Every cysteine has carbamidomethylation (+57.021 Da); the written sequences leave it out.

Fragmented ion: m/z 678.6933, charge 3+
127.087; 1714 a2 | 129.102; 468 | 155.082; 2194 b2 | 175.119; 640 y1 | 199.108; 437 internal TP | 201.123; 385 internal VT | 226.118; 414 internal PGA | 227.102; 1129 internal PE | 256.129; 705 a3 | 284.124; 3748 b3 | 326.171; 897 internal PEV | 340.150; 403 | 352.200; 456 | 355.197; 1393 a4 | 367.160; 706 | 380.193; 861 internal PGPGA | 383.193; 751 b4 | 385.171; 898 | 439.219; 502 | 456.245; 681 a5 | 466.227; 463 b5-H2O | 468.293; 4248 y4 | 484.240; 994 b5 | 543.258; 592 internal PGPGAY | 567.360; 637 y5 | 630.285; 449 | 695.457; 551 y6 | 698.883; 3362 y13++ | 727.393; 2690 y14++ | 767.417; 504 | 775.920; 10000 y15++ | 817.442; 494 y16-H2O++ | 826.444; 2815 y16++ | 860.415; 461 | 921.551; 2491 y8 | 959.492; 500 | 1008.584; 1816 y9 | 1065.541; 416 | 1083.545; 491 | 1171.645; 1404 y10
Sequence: GPEVTPGPGAYSPEKVPPVR
Est. probability: 99%
Modified residues: none
Molecular formula: C92H144N24O28
Calculated monoisotopic mass: 2033.0582 Da
Cleavages seen: 13 of 19
Precursor neutral mass: 2033.058 Da
Residues whose order the peaks leave open: G1-P2, P8-A10, P13-E14, P17-V19

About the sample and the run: Sample details: run type: standard. Fragmentation by HCD. The sample consists of synthetic peptides.